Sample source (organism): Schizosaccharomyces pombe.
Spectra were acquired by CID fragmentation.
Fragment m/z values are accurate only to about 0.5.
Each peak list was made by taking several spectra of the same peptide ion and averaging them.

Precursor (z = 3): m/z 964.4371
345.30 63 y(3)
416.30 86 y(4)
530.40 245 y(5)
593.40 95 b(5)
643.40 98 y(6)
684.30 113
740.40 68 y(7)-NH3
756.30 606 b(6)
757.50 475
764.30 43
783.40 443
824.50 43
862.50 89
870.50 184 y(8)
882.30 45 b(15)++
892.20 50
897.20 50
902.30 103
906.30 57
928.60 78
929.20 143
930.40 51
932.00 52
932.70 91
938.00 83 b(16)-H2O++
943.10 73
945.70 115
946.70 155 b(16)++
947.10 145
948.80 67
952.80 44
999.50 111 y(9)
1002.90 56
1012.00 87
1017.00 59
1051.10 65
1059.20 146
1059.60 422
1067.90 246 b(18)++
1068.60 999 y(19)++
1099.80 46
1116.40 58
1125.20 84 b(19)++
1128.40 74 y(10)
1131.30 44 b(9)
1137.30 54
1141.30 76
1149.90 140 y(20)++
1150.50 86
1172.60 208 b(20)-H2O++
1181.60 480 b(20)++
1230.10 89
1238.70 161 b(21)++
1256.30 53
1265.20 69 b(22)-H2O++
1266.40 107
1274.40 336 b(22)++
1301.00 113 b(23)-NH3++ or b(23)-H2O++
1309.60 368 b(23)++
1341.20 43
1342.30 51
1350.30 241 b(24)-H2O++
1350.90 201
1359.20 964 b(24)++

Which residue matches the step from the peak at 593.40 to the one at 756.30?
The step is 162.90; tyrosine (Y) has residue mass 163.06 and matches it.

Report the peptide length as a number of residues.
25 residues in total.

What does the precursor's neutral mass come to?
2890.289 Da, from (m/z − 1.00728) × 3.

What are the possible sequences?
1) HDINLYPYDSDDADEEEINLNAAVR - very high, 99%

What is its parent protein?
Septin homolog spn2 (spn2, Q09116), residues 202 to 226.